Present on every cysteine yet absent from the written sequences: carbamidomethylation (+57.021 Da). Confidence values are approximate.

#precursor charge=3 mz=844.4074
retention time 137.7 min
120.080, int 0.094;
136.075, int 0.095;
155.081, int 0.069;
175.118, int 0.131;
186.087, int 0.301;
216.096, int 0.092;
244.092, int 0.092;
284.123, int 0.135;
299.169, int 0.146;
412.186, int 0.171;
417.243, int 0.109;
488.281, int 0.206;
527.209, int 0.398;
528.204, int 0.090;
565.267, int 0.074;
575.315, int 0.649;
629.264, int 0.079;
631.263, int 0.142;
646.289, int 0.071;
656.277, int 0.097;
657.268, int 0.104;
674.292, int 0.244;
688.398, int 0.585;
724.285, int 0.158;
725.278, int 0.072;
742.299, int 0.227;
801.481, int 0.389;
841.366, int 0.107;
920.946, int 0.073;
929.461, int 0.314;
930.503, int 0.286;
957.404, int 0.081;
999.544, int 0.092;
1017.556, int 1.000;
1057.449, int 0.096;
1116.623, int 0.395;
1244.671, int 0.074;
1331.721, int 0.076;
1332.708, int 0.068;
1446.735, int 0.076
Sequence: GQLCSGAPGEQDSQVSEILSALER
How sure: very strong, 99%
Not ruled out: none
Elemental formula: C103H171N31O41S
Calculated monoisotopic mass: 2530.1969 Da
Bond coverage: 15 of 23
Protein: EMILIN-1 (EMILIN1, Q9Y6C2)
Location: 479-502
Fragment annotation:
y1 175.12
y3 417.24
y4 488.28
y5 575.32
y6 688.40
y7 801.48
y9 1017.56
y10 1116.62
y11 1244.67
y12 1331.72
y13 1446.74
y17++ 929.46
b2 186.09
b3 299.17
b7 674.29
b10 957.40
y9-H2O 999.54
y17-NH3++ 920.95
b7-H2O 656.28
b7-NH3 657.27
int(PG) 155.08
int(SQ) 216.10
int(QD) 244.09
int(PGE) 284.12
int(PGEQD) 527.21

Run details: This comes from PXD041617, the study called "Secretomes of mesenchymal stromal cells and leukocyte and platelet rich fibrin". This sample is of Homo sapiens origin. Sample conditions: material: L-PRF conditioned medium; extract: conditioned medium, 3 kDa ultrafiltration. Protease: trypsin. MS instrument: LTQ Orbitrap Elite | fragmentation: HCD.